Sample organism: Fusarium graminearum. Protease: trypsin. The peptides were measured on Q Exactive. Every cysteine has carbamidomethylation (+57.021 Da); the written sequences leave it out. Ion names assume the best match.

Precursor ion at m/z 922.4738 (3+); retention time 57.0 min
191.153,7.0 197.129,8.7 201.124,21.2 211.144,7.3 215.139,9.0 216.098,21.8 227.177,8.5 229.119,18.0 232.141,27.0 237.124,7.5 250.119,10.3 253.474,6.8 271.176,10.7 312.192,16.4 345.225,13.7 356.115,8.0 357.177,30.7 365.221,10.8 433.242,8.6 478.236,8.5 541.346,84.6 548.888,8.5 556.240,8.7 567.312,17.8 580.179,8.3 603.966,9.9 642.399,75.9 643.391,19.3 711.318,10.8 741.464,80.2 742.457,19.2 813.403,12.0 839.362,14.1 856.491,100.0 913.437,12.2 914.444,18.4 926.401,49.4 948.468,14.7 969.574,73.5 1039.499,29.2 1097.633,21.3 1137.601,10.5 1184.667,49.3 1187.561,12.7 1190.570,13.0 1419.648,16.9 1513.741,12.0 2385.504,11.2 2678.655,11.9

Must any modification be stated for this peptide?
No, none to report.

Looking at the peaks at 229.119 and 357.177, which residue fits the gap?
A residue mass of 128.059, that of glutamine (Q), matches the observed gap of 128.058.

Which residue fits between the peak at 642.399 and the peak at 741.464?
The interval measures 99.065 and matches valine (V), residue mass 99.068.

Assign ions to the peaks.
232.141 = y2 | 345.225 = y3 | 541.346 = y5 | 271.176 = y5^2+ | 642.399 = y6 | 741.464 = y7 | 856.491 = y8 | 969.574 = y9 | 1097.633 = y10 | 1184.667 = y11 | 229.119 = b2 | 357.177 = b3 | 567.312 = b5 | 201.124 = a2 | 197.129 = int PV | 211.144 = int PL | 215.139 = int LT | 216.098 = int SQ | 312.192 = int PLT

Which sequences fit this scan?
* LDQPLTYTGSLDNYSQLDVTPVIGR: confident

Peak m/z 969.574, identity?
m/z 969.574 represents y9, namely the last 9 residues (LDVTPVIGR), charge 1+.

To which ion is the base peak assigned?
The m/z 856.491 peak is y8, meaning the last 8 residues (DVTPVIGR), charge 1+.

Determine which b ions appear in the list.
b2, b3 and b5.

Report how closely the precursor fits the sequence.
With a calculated m/z of 922.4713, the error comes to +2.8 ppm.